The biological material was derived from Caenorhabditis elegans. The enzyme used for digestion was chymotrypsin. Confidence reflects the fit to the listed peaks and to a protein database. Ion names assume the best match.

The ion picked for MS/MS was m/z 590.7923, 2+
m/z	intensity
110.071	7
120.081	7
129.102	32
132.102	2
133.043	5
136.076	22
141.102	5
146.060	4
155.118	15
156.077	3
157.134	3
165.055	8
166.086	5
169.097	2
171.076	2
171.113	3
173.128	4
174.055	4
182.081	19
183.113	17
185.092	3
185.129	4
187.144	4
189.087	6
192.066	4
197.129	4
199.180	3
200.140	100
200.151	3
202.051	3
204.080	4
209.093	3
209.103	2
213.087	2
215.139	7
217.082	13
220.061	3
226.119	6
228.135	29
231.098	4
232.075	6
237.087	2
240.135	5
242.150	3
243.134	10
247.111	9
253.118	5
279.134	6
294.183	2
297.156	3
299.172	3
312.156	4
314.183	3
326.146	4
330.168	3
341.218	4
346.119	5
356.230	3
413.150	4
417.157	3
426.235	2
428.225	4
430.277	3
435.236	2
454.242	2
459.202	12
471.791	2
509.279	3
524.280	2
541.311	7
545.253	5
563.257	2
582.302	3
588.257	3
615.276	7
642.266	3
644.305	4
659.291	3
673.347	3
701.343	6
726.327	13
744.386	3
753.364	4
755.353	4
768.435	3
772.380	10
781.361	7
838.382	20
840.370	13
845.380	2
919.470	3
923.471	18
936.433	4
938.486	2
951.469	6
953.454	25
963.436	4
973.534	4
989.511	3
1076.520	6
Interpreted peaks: 182.081 y1, 253.118 y2, 413.150 y3, 726.327 y6, 840.370 y7, 953.454 y8, 228.135 b2, 341.218 b3, 768.435 b7, 936.433 y8-NH3, 200.140 a2, 314.183 int(KGQ), 346.119 int(GQC(cam)), 356.230 int(LNK), 417.157 int(GQC(cam)A), 428.225 int(NKGQ), 133.043 immonium C(cam), 136.076 immonium Y
Shortlist:
  NILNKGQC(cam)AY (99%)
Formula: C50H81N15O16S; Monoisotopic mass: 1179.5706 Da; Bonds covered: 6 of 9; Protein match: Protein MAK16 homolog (C16A3.6, Q18035); Protein's organism: Caenorhabditis elegans; Order taken from the database: N1-I2, K5-Q7